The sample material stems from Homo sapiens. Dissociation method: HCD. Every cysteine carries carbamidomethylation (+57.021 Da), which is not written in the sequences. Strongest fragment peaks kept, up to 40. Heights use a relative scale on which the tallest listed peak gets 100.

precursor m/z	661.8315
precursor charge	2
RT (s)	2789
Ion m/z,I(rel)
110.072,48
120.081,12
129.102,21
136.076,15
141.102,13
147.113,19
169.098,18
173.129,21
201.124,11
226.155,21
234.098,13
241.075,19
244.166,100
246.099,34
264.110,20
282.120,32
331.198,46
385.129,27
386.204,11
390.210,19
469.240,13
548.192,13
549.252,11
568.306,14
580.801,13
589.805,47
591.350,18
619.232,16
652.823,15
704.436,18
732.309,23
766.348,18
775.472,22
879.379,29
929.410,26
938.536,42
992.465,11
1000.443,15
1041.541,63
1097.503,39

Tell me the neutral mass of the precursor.
1321.648 Da, calculated as (m/z − 1.00728) × 2.

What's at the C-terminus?
Lysine, symbol K.

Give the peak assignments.
* 147.113 = y1 +K
* 244.166 = y2 +P
* 331.198 = y3 +S
* 591.350 = y5 +FL
* 704.436 = y6 +L
* 775.472 = y7 +A
* 938.536 = y8 +Y
* 385.129 = b3 +SHC
* 548.192 = b4 +Y
* 619.232 = b5 +A
* 732.309 = b6 +L
* 879.379 = b7 +F
* 992.465 = b8 +L
* 129.102 = y1-H2O
* 226.155 = y2-H2O
* 652.823 = p-H2O++
* 173.129 = internal-LS-CO
* 201.124 = internal-LS
* 110.072 = Imm-H
* 120.081 = Imm-F
* 136.076 = Imm-Y

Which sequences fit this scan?
SHCYALFLSPK 98%

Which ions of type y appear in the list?
y1, y2, y3, y5, y6, y7 and y8.

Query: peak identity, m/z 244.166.
The ion y2 accounts for m/z 244.166: the last 2 residues (PK), charge 1+.

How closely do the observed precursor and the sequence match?
Error in ppm: -0.3 (calculated m/z 661.8317).

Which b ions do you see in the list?
b3, b4, b5, b6, b7 and b8.